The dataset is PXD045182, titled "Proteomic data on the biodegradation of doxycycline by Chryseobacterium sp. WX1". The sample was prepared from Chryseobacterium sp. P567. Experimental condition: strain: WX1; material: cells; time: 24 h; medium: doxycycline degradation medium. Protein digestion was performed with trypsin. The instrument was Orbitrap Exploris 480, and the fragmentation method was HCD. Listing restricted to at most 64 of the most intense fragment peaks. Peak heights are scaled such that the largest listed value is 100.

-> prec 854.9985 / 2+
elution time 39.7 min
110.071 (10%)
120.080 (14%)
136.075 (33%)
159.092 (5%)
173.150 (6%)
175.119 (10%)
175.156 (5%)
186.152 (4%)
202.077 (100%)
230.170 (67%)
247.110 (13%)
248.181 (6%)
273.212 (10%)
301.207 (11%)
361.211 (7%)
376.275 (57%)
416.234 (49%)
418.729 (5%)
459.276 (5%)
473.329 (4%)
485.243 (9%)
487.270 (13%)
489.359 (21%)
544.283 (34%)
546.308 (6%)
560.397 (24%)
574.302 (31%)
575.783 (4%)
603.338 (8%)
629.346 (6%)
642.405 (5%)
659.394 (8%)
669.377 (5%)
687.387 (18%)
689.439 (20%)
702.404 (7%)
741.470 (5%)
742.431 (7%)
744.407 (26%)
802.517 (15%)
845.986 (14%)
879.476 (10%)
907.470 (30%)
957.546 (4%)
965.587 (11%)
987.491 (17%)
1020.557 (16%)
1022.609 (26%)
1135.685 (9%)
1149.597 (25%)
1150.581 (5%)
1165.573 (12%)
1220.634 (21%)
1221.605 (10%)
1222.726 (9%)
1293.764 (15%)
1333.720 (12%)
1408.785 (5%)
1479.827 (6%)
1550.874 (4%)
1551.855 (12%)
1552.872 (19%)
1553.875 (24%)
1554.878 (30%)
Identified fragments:
  376.275 y1
  489.359 y2
  560.397 y3
  689.439 y4
  802.517 y5
  965.587 y6
  1022.609 y7
  1135.685 y8
  1222.726 y9
  1293.764 y10
  1408.785 y11
  301.207 b1
  416.234 b2
  487.270 b3
  574.302 b4
  687.387 b5
  744.407 b6
  907.470 b7
  1020.557 b8
  1149.597 b9
  1220.634 b10
  1333.720 b11
  669.377 b5-18
  273.212 a1
  459.276 a3
  546.308 a4
  659.394 a5
  879.476 a7
  845.986 precursor-18^2
  136.075 immonium Y
  230.170 tag ion
Candidate: (+229.16)-ADASLGYIEALK(+229.16) 0.99
Elemental formula: C72[13C]8H131N15[15N]2O23
Monoisotopic mass: 1707.9813 Da
Precursor mass error: +0.7 ppm
Share of listed intensity explained: 60%
Backbone bonds with an ion: 11 of 11
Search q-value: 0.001
Neutral mass: 1707.982 Da